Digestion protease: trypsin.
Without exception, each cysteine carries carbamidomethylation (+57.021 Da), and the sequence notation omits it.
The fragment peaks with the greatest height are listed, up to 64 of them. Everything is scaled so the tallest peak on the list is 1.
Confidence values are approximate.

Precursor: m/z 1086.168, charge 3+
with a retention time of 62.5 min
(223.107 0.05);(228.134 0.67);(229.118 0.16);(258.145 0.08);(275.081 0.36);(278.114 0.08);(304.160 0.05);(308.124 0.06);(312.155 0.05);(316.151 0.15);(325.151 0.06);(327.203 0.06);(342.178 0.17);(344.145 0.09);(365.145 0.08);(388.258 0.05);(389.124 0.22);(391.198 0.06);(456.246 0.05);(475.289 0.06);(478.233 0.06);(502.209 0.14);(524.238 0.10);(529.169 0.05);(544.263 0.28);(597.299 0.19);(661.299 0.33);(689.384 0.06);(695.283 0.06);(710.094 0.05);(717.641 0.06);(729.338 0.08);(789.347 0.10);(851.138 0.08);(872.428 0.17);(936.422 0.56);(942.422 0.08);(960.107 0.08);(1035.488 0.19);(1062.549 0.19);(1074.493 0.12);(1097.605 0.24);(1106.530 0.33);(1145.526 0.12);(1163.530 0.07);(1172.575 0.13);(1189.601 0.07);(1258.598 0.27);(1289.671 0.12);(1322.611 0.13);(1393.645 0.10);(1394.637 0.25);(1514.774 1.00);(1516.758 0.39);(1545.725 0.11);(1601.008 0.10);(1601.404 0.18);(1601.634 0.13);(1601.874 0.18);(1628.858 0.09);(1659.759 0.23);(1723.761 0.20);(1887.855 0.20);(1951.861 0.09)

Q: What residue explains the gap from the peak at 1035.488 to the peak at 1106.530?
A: A difference of 71.042 is observed; it matches alanine (A), residue mass 71.037.

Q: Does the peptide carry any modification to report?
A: Yes, as follows: oxidation on M25.

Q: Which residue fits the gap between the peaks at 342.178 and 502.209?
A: For a gap of 160.031, the match is cysteine (C) with carbamidomethylation, with residue mass 160.031.

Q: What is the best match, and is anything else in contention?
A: NINCNLSYNLVEVDSQASEAVFQHM[Oxidation]ETK (prob. 99%)

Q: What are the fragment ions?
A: 228.134 (b2+) | 325.151 (b3-NH3+) | 327.203 (int(NLV)) | 342.178 (b3+) | 344.145 (int(EVD)) | 365.145 (int(SYN)) | 389.124 (int(NCN)) | 391.198 (int(YNL)) | 456.246 (int(NLVE)) | 478.233 (int(NLSY)) | 502.209 (b4+) | 524.238 (y4+) | 597.299 (y5-CH4SO+) | 661.299 (y5+) | 729.338 (b6+) | 789.347 (y6+) | 872.428 (y7-CH4SO+) | 936.422 (y7+) | 1035.488 (y8+) | 1106.530 (y9+) | 1322.611 (y11+) | 1393.645 (y12+) | 1659.759 (y15-CH4SO+) | 1723.761 (y15+) | 1951.861 (y17+)

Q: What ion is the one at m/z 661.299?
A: It is y5+ at m/z 661.299: the last 5 residues (HMETK), charge 1+.

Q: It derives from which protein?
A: Sulfide:quinone oxidoreductase, mitochondrial (A0A3Q0KGN3), residues 288 to 315.